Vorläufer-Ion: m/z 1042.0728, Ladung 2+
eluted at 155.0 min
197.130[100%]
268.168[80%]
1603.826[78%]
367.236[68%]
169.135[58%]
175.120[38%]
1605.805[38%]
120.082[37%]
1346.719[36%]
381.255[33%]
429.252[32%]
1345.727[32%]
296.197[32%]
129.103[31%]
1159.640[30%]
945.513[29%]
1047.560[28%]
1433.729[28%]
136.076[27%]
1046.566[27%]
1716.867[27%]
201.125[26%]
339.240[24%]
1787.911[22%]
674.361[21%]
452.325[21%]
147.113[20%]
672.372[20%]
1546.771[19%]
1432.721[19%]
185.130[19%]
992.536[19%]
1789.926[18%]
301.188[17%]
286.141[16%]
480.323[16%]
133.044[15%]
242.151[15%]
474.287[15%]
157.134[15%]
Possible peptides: {"VPVALGNSGELTATVAEWIR": "very high"}
Monoisotopic mass: 2082.1110 Da
Intensity explained: 73%
Protein match: Branched-chain-amino-acid aminotransferase (BAT21, A0A1D8PH42)
Location: 357-376
Species: Candida albicans
Residues whose order the peaks leave open: G9-E10, A13-V15, A16-E17, W18-I19
Peak identities: internal AL-CO 157.134, a2 169.135, y1 175.120, internal AL 185.130, b2 197.130, internal TV 201.125, internal ALG 242.151, internal PVA 268.168, b3 296.197, a4 339.240, b4 367.236, a5 452.325, y3 474.287, b5 480.323, y5 674.361, y8 945.513, y19 2+ 992.536, y9 1046.566, y9 isotope 1047.560, y10 1159.640, y12 1345.727, y13 1432.721, y13 isotope 1433.729, y14 1546.771, y15 1603.826, y16 1716.867, y17 1787.911

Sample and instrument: The sample derives from Candida albicans. The peptides result from digestion with trypsin. MS/MS on LTQ Orbitrap Elite, fragmentation by HCD.